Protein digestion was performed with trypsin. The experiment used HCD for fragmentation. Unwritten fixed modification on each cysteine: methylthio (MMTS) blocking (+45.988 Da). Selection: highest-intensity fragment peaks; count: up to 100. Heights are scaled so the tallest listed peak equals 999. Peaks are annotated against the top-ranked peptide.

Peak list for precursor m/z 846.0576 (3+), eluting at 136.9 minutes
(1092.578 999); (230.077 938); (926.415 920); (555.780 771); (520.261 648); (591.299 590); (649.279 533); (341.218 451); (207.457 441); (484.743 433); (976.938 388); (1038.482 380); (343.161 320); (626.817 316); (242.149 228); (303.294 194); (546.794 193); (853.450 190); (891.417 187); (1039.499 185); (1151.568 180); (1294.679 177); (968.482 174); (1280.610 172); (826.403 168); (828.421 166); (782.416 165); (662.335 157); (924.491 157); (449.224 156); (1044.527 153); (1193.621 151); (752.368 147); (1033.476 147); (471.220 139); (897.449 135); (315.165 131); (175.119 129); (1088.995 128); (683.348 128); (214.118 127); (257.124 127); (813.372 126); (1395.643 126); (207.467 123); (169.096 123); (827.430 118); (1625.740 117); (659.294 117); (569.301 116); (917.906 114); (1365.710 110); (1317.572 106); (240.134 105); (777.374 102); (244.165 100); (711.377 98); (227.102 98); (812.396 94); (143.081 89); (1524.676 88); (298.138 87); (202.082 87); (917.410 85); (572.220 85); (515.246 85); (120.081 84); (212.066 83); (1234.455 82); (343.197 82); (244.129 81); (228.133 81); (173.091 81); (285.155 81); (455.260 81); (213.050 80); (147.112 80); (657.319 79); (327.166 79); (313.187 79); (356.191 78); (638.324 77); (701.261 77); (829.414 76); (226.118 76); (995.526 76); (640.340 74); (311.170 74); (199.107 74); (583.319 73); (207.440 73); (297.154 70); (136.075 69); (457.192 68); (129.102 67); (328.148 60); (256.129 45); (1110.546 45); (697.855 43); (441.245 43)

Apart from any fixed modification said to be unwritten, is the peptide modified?
No, none.

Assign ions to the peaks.
120.081 = Imm-F, 175.119 = y(1), 202.082 = a(2), 212.066 = b(2)-H2O, 213.050 = b(2)-NH3, 230.077 = b(2), 315.165 = a(3), 328.148 = internal TPE, 343.161 = b(3), 343.197 = internal QLT, 356.191 = internal NIQ, 457.192 = internal PETE, 471.220 = b(4), 572.220 = internal PETED, 649.279 = y(5), 701.261 = internal PETEDE, 777.374 = y(6), 813.372 = y(13) 2+, 891.417 = y(7), 917.410 = y(15)-H2O 2+, 917.906 = y(15)-NH3 2+, 926.415 = y(15) 2+, 976.938 = y(16) 2+, 1033.476 = y(17) 2+, 1038.482 = y(8), 1088.995 = y(18)-NH3 2+, 1151.568 = y(9), 1280.610 = y(10), 1395.643 = y(11), 1524.676 = y(12), 1625.740 = y(13)

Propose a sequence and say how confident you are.
DNIQLTPETEDEIFNKPECVR
Confidence: confident

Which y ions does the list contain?
y1, y5, y6, y7, y8, y9, y10, y11, y12, y13, y15, y16 and y17.